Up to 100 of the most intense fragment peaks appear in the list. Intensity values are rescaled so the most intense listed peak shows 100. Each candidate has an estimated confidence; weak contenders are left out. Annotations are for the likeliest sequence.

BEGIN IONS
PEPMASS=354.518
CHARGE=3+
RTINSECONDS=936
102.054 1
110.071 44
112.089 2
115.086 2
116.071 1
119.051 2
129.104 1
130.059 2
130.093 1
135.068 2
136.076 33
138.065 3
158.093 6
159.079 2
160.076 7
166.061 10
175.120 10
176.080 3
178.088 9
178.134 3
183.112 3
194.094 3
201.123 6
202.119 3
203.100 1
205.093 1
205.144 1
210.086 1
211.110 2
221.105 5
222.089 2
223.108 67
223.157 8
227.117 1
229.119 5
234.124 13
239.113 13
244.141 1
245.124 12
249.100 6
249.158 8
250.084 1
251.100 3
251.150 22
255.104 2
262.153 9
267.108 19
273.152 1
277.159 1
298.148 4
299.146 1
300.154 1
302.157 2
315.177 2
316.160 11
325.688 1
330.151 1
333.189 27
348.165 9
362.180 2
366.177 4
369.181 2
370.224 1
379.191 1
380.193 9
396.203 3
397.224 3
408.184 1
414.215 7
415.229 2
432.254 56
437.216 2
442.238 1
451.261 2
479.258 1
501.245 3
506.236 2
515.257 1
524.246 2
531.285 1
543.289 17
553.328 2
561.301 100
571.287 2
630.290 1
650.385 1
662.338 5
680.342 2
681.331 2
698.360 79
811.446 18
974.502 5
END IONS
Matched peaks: 175.12 y1 +R, 262.15 y2 +S, 333.19 y3 +A, 432.25 y4 +V, 561.30 y5 +E, 698.36 y6 +H, 811.45 y7 +I, 974.50 y8 +Y, 251.10 b2 +SY, 501.25 b4 +IH, 630.29 b5 +E, 158.09 y1-NH3, 244.14 y2-H2O, 245.12 y2-NH3, 315.18 y3-H2O, 316.16 y3-NH3, 415.23 y4-NH3, 543.29 y5-H2O, 681.33 y6-NH3, 397.22 y7-H2O++, 223.11 a2, 159.08 internal-AS, 201.12 internal-EV-CO, 211.11 internal-EV-H2O, 223.16 internal-IH-CO, 229.12 internal-EV, 239.11 internal-HE-CO, 249.10 internal-HE-H2O, 251.15 internal-IH, 267.11 internal-HE, 300.15 internal-EVA, 348.17 internal-HEV-H2O, 362.18 internal-IHE-H2O, 366.18 internal-HEV, 380.19 internal-IHE, 414.22 internal-YIH, 437.22 internal-HEVA, 102.05 immonium E, 110.07 immonium H, 136.08 immonium Y
Sequence: SYIHEVASR [almost certain, 99%]
Calculated mass: 1060.5302 Da | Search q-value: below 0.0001 | Protein: Unconventional myosin-Id (MYO1D, G1SVB5) | Species: Oryctolagus cuniculus | Observed mass: 1060.532 Da | Order taken from the database: none

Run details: Derived from Oryctolagus cuniculus cuniculus. Conditions of this sample: strain: paternal line R; material: spermatozoa. Proteins were proteolysed with trypsin. Instrument = TripleTOF 5600.